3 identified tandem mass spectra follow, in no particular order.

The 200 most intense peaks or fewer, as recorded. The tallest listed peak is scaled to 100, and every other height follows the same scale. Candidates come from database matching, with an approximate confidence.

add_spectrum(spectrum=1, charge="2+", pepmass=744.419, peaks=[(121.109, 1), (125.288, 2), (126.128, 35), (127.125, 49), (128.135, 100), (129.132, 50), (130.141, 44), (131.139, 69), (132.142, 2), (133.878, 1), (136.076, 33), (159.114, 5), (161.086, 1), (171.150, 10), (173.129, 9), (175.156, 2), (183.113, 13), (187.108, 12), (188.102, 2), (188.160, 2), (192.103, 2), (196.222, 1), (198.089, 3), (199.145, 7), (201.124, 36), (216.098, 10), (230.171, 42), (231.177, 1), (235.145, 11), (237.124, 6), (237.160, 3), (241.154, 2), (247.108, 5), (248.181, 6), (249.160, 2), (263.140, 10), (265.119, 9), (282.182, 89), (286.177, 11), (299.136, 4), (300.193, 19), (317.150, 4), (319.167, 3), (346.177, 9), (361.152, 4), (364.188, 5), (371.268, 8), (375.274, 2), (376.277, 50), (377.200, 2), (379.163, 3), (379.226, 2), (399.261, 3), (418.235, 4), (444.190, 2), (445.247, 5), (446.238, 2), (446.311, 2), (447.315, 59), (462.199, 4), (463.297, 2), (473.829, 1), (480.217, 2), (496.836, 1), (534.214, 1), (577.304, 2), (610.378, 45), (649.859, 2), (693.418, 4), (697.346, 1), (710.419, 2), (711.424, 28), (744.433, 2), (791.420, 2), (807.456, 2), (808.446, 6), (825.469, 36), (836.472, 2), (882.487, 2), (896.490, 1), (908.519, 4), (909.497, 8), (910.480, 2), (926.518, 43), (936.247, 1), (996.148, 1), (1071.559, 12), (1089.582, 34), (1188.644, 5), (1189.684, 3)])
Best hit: LSVVYTNTYAK(tmt) (confidence 99%)
Peak identities: 376.277: y1; 447.315: y2; 610.378: y3; 711.424: y4; 825.469: y5; 926.518: y6; 1089.582: y7; 1188.644: y8; 201.124: b2; 300.193: b3; 399.261: b4; 693.418: y4-H2O; 807.456: y5-H2O; 808.446: y5-NH3; 909.497: y6-NH3; 183.113: b2-H2O; 282.182: b3-H2O; 173.129: a2; 371.268: a4; 159.114: internal-SV-CO; 171.150: internal-VV-CO; 187.108: internal-SV; 188.102: internal-TN-CO; 198.089: internal-TN-H2O; 199.145: internal-VV; 216.098: internal-TN; 235.145: internal-VY-CO; 237.124: internal-YT-CO; 247.108: internal-YT-H2O; 263.140: internal-VY; 265.119: internal-YT; 286.177: internal-SVV; 299.136: internal-TNT-H2O; 317.150: internal-TNT; 346.177: internal-VYT-H2O; 361.152: internal-YTN-H2O; 364.188: internal-VYT; 379.163: internal-YTN; 136.076: Y immonium; 230.171: intact tag; 126.128: reporter; 127.125: reporter; 128.135: reporter; 129.132: reporter; 130.141: reporter; 131.139: reporter; 132.142: reporter M+1

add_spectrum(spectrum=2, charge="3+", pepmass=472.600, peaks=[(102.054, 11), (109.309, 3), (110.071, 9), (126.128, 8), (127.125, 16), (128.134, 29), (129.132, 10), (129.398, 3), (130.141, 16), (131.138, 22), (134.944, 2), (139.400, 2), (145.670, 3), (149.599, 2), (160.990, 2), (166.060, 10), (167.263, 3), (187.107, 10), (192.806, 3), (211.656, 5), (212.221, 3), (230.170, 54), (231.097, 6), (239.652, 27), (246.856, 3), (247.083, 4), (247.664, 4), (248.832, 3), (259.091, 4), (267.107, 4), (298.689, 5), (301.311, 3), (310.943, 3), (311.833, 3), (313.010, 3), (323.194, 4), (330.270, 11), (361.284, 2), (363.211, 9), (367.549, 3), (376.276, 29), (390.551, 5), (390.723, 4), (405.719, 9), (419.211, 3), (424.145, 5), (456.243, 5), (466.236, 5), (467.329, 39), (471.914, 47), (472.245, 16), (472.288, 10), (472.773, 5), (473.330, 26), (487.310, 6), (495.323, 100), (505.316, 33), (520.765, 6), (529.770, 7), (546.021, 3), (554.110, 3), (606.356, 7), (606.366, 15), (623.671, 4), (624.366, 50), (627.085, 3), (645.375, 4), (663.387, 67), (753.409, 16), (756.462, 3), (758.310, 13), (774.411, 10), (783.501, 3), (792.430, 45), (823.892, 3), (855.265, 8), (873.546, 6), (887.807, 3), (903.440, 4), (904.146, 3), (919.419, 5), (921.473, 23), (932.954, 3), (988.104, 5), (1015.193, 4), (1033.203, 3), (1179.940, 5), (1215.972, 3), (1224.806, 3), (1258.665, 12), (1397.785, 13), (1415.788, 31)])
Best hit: K(tmt)HEEGTEK(tmt) (confidence 85%); else (tmt)-KHEEGTEK(tmt) (confidence 5%)
Peak identities (first sequence): 376.276: y1; 505.316: y2; 606.366: y3; 663.387: y4; 792.430: y5; 921.473: y6; 529.770: y7++; 495.323: b2; 624.366: b3; 753.409: b4; 405.719: b5++; 456.243: b6++; 520.765: b7++; 487.310: y2-H2O; 645.375: y4-H2O; 323.194: y4-H2O++; 239.652: b2-NH3++; 606.356: b3-H2O; 330.270: a1; 467.329: a2; 1415.788: parent; 231.097: internal-TE; 259.091: internal-EE; 267.107: internal-HE; 102.054: E immonium; 110.071: H immonium; 230.170: intact tag; 126.128: reporter; 127.125: reporter; 128.134: reporter; 129.132: reporter; 130.141: reporter; 131.138: reporter

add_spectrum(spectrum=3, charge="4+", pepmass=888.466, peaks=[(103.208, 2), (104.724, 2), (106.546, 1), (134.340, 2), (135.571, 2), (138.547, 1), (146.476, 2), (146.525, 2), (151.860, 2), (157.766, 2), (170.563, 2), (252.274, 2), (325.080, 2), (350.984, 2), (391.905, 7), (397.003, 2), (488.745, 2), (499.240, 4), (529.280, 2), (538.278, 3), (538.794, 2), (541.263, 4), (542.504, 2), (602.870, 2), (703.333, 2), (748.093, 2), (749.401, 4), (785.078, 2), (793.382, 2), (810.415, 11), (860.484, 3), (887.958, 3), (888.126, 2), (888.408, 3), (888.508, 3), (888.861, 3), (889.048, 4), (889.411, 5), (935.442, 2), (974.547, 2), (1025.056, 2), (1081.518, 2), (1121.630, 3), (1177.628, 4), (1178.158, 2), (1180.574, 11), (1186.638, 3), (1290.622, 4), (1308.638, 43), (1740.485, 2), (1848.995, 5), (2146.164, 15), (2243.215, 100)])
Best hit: QEVREPAPC(pam)VQPPTVEANAMQTGDK(tmt)TPK(tmt) (confidence 90%)
Peak identities: 602.870: y7++; 860.484: y12++; 1848.995: y13; 974.547: y14++; 1025.056: y15++; 2146.164: y16; 2243.215: y17; 810.415: b7; 1081.518: b9; 541.263: b9++; 1180.574: b10; 1308.638: b11; 1177.628: y18-NH3++; 793.382: b7-NH3; 1290.622: b11-H2O

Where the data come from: The biological material was derived from Mus musculus. Proteins were digested with trypsin. Run on LTQ Orbitrap Velos. Peaks come from MaxQuant's processed lists, in which most multiply charged fragments are given as 1+.